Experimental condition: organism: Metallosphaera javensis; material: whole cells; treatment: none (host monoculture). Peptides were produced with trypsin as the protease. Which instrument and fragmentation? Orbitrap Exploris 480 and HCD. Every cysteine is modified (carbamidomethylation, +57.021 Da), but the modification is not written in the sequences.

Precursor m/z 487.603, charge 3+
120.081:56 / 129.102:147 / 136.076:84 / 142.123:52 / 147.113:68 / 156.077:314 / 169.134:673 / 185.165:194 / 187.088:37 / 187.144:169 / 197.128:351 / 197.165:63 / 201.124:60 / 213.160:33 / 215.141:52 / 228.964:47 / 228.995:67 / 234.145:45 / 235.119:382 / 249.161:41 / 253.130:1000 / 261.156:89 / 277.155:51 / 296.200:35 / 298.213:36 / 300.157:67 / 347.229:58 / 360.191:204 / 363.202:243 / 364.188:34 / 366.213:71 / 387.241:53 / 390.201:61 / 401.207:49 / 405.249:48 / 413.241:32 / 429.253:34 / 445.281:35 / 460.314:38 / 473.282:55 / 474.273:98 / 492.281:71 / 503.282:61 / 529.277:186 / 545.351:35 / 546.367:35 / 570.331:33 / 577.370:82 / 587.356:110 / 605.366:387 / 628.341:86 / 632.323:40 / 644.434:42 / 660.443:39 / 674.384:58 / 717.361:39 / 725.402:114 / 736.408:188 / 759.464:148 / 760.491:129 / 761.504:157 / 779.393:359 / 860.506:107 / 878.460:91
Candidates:
  KYISLMPVYLPH [0.99]
Chemical formula: C71H109N15O16S | Monoisotopic mass: 1459.7897 Da | Bonds covered: 9 of 11 | Measured neutral mass: 1459.787 Da | Specificity: one end was not made by the enzyme
Peak assignments: imm. Y 136.08 | y1 156.08 | internal PV-CO 169.13 | internal PV 197.13 | internal IS 201.12 | y2-H2O 235.12 | internal YI-CO 249.16 | y2 253.13 | internal YI 277.16 | b6-NH3++ 360.19 | y6++ 363.20 | internal YIS 364.19 | y3 366.21 | b3-H2O 387.24 | b3 405.25 | b4-H2O 474.27 | b4 492.28 | y4 529.28 | internal PVYLP 570.33 | a5 577.37 | b5-H2O 587.36 | b5 605.37 | y5 628.34 | y6 725.40 | b6 736.41